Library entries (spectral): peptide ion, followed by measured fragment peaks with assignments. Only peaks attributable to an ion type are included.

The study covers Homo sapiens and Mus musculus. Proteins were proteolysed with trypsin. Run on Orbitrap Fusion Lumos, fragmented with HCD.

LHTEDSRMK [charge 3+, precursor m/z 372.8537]
147.113 217 y1
203.103 244 internal TE-CO
213.087 28 internal TE-H2O
223.155 222 a2
231.098 82 internal TE
239.114 162 internal HT
244.141 175 internal SR
251.151 631 b2
261.147 999 y4 2+
278.153 57 y2
318.661 44 y5 2+
335.159 288 y8 3+
346.125 34 internal TED
352.198 59 b3
359.168 30 internal DSR
375.181 117 internal SRM
383.182 42 y6 2+
411.197 58 b7-H2O 2+
417.228 47 y3-NH3
420.205 31 b7 2+
424.701 48 y7-H2O 2+
433.706 170 y7 2+
434.255 50 y3
483.184 230 internal HTED
490.211 27 internal DSRM
493.230 199 y8-H2O 2+
502.236 133 y8 2+
503.276 36 y4-H2O
504.261 91 y4-NH3
521.287 373 y4
578.257 70 b5-H2O
596.268 62 b5
618.303 47 y5-H2O
619.289 47 y5-NH3
636.314 481 y5
747.344 57 y6-H2O
765.356 222 y6
849.381 34 y7-NH3
866.403 206 y7
Probability: 99%

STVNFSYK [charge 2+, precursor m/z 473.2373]
147.113 121 y1
161.092 274 a2
171.077 81 b2-H2O
173.129 114 internal TV-CO
183.113 36 internal TV-H2O
186.124 12 internal VN-CO
189.087 253 b2
201.124 32 internal TV
214.119 81 internal VN
234.124 32 internal NF-CO
262.119 67 internal NF
270.145 113 b3-H2O
292.166 20 y2-H2O
310.177 171 y2
331.141 69 internal NFS-H2O
349.151 29 internal NFS
361.188 38 internal VNF
370.685 12 y6-NH3 2+
379.198 33 y6 2+
384.188 13 b4-H2O
397.209 221 y3
429.722 12 y7 2+
448.220 31 internal VNFS
464.233 96 precursor-H2O 2+
526.267 19 y4-H2O
544.277 254 y4
640.309 19 y5-H2O
641.293 113 y5-NH3
658.320 754 y5
739.378 25 y6-H2O
740.362 31 y6-NH3
757.388 999 y6
840.425 19 y7-H2O
858.435 92 y7
Probability: 99%

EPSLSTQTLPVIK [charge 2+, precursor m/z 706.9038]
147.113 134 y1
169.134 29 internal PV-CO
173.128 223 internal SL-CO
185.092 20 internal PS
197.128 54 internal PV
199.108 77 a2
201.123 64 internal SL
209.092 88 b2-H2O
227.103 28 b2
230.114 25 internal TQ
242.186 19 y2-H2O
260.197 181 y2
270.145 47 internal SLS-H2O
280.166 23 internal PSL-H2O
288.156 71 internal SLS
296.124 263 b3-H2O
298.176 15 internal PSL
310.213 71 internal LPV
313.151 18 internal TQT-H2O
314.135 31 b3
331.161 16 internal TQT
359.266 34 y3
399.224 17 a4
409.208 220 b4-H2O
411.260 14 internal TLPV
418.194 26 internal STQT
427.219 27 b4
438.308 16 y4-H2O
441.277 26 y8-H2O 2+
450.282 18 y8 2+
456.318 985 y4
484.792 18 y9-H2O 2+
496.241 199 b5-H2O
514.251 19 b5
569.402 155 y5
584.851 21 y11-H2O 2+
597.288 22 b6-H2O
614.315 17 internal PSLSTQ
642.382 98 y12 2+
670.450 318 y6
697.899 17 precursor-H2O 2+
725.346 22 b7-H2O
780.497 30 y7-H2O
781.483 78 y7-NH3
798.508 275 y7
826.394 110 b8-H2O
844.405 17 b8
881.546 32 y8-H2O
882.532 23 y8-NH3
899.555 585 y8
939.477 44 b9-H2O
957.489 39 b9
968.576 70 y9-H2O
969.565 55 y9-NH3
986.587 999 y9
1099.671 104 y10
1153.608 18 b11
1168.690 16 y11-H2O
1186.702 204 y11
Probability: 99%

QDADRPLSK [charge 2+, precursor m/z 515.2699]
147.112 70 y1
216.134 34 y2-H2O
226.082 28 b2-H2O
227.066 29 b2-NH3
234.145 96 y2
244.093 36 b2
300.695 46 y5 2+
393.727 74 y7 2+
412.146 19 b4-H2O
413.130 13 b4-NH3
430.155 13 b4
433.212 21 b8-H2O 2+
442.217 95 b8 2+
444.281 48 y4
506.264 857 precursor-H2O 2+
506.757 999 precursor-NH3 2+
569.231 67 b5-NH3
586.258 15 b5
600.382 65 y5
715.410 51 y6
768.396 13 a7
779.367 95 b7-NH3
786.446 176 y7
796.394 44 b7
865.416 14 b8-H2O
866.401 90 b8-NH3
883.427 59 b8
901.469 99 y8
Probability: 99%